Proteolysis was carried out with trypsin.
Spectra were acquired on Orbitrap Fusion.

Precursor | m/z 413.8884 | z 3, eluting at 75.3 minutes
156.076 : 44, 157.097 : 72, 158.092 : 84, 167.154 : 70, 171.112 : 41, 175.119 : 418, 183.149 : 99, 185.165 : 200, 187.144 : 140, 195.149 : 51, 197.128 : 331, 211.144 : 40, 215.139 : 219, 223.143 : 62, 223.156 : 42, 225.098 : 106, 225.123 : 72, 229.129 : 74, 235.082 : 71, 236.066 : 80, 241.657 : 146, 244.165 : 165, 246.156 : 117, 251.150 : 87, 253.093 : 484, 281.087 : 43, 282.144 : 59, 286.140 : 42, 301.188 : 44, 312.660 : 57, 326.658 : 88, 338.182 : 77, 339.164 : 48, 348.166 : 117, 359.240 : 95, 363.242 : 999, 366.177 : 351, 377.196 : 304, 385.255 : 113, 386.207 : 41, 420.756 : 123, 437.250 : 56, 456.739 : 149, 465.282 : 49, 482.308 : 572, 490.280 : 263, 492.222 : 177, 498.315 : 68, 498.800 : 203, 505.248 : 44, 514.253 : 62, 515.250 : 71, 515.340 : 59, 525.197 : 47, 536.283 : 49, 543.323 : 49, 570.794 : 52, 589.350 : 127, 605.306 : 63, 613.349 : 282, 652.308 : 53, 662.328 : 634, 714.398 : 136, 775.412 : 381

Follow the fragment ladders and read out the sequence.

The precursor sits at m/z 413.8884 with charge 3+, so the neutral mass is 1238.643 Da.

y ladder, read from the C-terminal end, beginning with water plus a proton (19.018):
y1 175.119: +156.101 = R
y2 246.156: +71.037 = A
y3 377.196: +131.040 = M
y4 492.222: +115.026 = D
y5 605.306: +113.084 = L/I
y6 662.328: +57.022 = G
y7 775.412: +113.084 = L/I
MH+ exceeds the last y ion by 464.24, corresponding to an unresolved gap

Together the steps give <464.24>LGLDMAR, with each open stretch written as its mass. Leu and Ile weigh the same, so both are written L.

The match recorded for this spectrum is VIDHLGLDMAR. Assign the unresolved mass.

VIDH accounts for the 464.24 gap (calc. 464.238).
The whole peptide comes to 1238.644 Da, against 1238.643 measured.

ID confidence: confident
Annotation:
* 158.092 = y1-NH3
* 175.119 = y1
* 185.165 = a2
* 195.149 = b2-H2O
* 229.129 = y2-NH3
* 246.156 = y2
* 286.140 = int(GLD)
* 366.177 = int(IDH)
* 377.196 = y3
* 456.739 = y8++
* 492.222 = y4
* 505.248 = y9-H2O++
* 514.253 = y9++
* 570.794 = y10++
* 605.306 = y5
* 662.328 = y6
* 775.412 = y7